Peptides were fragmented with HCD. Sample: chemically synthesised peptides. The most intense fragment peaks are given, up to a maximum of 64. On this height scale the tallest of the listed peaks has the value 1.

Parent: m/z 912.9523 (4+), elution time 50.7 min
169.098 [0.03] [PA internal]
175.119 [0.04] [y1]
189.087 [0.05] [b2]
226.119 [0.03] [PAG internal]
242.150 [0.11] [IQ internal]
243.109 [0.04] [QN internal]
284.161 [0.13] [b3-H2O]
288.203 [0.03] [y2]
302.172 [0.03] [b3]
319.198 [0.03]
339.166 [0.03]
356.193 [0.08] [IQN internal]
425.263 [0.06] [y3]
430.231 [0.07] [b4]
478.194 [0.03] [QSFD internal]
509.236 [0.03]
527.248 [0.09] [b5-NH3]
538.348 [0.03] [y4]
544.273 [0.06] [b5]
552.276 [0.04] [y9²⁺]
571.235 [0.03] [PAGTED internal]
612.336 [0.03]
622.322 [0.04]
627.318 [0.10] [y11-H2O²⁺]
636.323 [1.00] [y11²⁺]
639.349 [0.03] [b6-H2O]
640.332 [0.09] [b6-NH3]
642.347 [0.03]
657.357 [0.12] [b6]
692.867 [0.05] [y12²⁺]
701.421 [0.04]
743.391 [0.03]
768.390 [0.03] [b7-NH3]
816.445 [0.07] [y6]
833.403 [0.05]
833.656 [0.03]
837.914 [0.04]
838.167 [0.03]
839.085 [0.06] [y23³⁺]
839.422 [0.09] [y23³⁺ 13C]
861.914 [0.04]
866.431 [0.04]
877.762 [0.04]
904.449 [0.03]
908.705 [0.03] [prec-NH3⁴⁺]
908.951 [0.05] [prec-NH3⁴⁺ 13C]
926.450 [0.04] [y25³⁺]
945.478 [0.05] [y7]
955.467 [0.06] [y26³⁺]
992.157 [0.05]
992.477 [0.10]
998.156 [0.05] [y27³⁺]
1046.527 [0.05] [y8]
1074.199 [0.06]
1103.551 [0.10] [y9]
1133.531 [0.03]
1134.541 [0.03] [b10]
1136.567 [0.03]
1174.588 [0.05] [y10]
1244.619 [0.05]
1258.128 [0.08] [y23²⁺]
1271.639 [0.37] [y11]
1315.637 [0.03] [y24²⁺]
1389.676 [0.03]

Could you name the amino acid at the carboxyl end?
The residue is arginine (R).

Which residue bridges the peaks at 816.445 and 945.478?
Spacing 129.033 -> glutamate (E), residue mass 129.043.

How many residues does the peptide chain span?
33 residues long.

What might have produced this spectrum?
STIQNLQSFDPFADATKGDDLLPAGTEDYIHIR (prob. 0.99)

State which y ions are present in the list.
y1, y2, y3, y4, y6, y7, y8, y9, y10, y11, y12, y23, y24, y25, y26 and y27.

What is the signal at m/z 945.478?
Ion: y7. m/z: 945.478. Corresponds to the last 7 residues (EDYIHIR), charge 1+.